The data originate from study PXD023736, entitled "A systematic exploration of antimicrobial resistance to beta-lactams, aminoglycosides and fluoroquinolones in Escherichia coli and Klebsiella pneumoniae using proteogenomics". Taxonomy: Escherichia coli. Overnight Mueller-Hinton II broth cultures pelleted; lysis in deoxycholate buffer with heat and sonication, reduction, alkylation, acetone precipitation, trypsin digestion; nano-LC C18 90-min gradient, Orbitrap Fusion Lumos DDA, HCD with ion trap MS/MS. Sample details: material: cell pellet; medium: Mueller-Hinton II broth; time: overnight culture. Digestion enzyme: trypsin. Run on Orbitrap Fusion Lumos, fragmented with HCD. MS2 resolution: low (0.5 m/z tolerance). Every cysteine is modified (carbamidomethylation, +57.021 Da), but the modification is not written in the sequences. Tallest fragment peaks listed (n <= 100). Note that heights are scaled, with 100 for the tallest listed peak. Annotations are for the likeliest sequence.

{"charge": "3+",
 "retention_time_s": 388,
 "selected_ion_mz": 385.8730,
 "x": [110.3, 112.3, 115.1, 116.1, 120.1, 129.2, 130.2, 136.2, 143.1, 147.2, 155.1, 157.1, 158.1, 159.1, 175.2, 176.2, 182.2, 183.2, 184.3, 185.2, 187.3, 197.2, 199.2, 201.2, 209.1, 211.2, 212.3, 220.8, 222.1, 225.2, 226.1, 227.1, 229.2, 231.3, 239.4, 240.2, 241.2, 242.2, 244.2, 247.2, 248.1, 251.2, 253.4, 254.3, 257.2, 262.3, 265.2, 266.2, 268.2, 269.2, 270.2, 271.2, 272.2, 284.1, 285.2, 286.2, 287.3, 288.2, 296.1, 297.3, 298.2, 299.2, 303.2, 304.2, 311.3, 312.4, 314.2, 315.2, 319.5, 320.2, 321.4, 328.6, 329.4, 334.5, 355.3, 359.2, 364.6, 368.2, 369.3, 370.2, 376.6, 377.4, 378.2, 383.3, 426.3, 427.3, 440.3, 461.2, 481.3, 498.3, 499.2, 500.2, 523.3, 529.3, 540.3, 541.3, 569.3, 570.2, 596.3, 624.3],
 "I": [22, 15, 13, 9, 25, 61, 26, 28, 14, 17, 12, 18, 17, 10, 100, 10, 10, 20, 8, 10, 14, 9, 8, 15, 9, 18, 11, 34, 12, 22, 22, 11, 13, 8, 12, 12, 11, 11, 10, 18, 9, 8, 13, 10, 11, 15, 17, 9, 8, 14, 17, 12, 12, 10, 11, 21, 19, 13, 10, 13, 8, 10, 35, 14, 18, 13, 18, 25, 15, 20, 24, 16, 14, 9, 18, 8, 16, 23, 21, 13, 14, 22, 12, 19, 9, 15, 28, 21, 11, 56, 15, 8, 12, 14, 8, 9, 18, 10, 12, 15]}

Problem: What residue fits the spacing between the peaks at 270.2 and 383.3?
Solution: Gap: 113.1 | Match: leucine or isoleucine (L/I) | Residue mass: 113.1

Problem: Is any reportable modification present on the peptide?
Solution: Yes, it has oxidation on M6.

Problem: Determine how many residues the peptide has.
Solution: A total of 9 residues.

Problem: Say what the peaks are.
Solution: y1 175.2; y2 303.2; y3 440.3; b2 270.2; b3 383.3; b4 498.3; a1 129.2; a3 355.3; b4 M+1 499.2

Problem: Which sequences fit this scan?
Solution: RLLDAM(ox)HQR
Posterior probability: 0.99